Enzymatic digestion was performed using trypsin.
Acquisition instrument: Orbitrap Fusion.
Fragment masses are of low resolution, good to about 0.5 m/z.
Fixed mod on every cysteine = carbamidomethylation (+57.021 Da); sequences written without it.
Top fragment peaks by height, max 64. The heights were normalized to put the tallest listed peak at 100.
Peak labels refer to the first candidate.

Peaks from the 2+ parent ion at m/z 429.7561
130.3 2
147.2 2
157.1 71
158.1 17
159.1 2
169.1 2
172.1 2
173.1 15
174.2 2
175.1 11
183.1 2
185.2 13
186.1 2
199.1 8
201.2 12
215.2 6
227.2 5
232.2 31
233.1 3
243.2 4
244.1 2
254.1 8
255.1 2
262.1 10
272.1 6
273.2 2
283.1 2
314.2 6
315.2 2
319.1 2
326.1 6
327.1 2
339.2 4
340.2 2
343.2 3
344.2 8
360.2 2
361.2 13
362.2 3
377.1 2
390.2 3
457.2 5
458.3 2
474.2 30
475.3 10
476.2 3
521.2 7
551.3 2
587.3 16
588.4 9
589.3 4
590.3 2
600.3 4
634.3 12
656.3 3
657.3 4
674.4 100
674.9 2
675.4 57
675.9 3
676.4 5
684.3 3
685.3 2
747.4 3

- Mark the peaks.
  y6 (674.4) | a2 (157.1) | y2 (232.2) | y4 (474.2) | y5 (587.3) | b2 (185.2) | y3 (361.2) | y1 (175.1) | y4 isotope (475.3) | y3-NH3 (344.2) | b3-H2O (254.1) | b3 (272.1) | y2-NH3 (215.2) | y4-NH3 (457.2) | y6-NH3 (657.3) | y3-H2O (343.2) | y3 isotope (362.2) | b7 (684.3)

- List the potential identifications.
  AISLIEGR
Confidence: 99%

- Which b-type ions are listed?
  b2, b3 and b7.